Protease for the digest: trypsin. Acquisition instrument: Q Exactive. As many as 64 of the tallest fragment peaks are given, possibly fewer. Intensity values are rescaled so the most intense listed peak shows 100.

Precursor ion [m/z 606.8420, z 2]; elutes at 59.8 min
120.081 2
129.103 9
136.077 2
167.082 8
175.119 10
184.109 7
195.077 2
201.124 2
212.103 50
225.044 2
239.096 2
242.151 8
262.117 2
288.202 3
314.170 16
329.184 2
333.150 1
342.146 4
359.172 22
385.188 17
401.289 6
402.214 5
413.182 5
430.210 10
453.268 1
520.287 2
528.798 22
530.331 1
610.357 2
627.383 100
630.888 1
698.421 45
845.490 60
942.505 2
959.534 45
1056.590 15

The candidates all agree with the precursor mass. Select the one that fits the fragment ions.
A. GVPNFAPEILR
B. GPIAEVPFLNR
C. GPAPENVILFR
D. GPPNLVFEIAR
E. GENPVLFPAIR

Choice A, GVPNFAPEILR. Ion types: b and y; matched: 10 for A, 1 for B, 1 for C, 1 for D and 2 for E.

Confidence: confident, 99%
Assignments:
175.119 y(1)
288.202 y(2)
401.289 y(3)
530.331 y(4)
627.383 y(5)
698.421 y(6)
845.490 y(7)
959.534 y(8)
1056.590 y(9)
528.798 y(9)^2
610.357 y(5)-NH3
942.505 y(8)-NH3
520.287 y(9)-NH3^2
129.103 a(2)
184.109 int PN-CO
212.103 int PN
262.117 int NF
359.172 int PNF
430.210 int PNFA
453.268 int PEIL
120.081 imm. F